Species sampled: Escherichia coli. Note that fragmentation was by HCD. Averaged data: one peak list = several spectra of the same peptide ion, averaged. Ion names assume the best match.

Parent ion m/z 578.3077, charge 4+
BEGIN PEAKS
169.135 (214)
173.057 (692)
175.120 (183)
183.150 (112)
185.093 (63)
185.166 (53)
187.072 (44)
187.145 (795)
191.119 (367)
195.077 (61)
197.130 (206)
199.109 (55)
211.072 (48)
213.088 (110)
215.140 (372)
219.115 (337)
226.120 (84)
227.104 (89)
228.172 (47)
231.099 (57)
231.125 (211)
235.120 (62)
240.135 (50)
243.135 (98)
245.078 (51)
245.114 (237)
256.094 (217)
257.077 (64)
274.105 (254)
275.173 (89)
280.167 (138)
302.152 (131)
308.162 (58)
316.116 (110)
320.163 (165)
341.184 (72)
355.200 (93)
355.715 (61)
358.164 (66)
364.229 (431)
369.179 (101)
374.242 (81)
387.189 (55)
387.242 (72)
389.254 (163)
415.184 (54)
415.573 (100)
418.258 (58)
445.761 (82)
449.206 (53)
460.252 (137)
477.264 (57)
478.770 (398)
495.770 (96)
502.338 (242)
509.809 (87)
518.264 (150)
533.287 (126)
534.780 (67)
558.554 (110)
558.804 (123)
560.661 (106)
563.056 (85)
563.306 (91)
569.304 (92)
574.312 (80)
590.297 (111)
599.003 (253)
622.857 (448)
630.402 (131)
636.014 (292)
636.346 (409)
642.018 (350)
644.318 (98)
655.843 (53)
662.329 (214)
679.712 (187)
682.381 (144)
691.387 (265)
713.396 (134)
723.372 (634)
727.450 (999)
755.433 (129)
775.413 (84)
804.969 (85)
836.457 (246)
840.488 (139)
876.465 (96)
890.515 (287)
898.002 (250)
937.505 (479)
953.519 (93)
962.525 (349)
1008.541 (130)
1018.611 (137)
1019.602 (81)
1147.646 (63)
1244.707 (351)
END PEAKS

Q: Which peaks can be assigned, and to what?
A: y1 +R 175.120, y3 +TI 389.254, y4 +L 502.338, y5 +Q 630.402, y6 +P 727.450, y6++ 364.229, y7 +Y 890.515, y7++ 445.761, y8 +K 1018.611, y8++ 509.809, y9 +E 1147.646, y10 +P 1244.707, y10++ 622.857, y10+++ 415.573, y11++ +H 691.387, y12++ +K 755.433, y13++ +V 804.969, y14++ +A 840.488, y14+++ 560.661, y15++ +D 898.002, y15+++ 599.003, y16++ +E 962.525, y16+++ 642.018, y17+++ +L 679.712, y18+++ +T 713.396, b1 +(+43.01)-E 173.057, b2 +T 274.105, b3 +L 387.189, y6-NH3++ 355.715, y11-H2O++ 682.381, y16-H2O++ 953.519, b2-H2O 256.094, b3-H2O 369.179, internal DA 187.072, internal TL-CO 187.145, internal TL-H2O 197.130, internal PE-CO 199.109, internal TL 215.140, internal PQ 226.120, internal PE 227.104, internal VK 228.172, internal HP 235.120, internal LE 243.135, internal ED 245.078, internal EDA 316.116, internal PEK 355.200, internal LED 358.164, internal EDAV 415.184, internal PEKY 518.264, y8 M+1 1019.602

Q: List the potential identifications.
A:
  (+43.01)-ETLEDAVKHPEKYPQLTIR (near certain, 99%)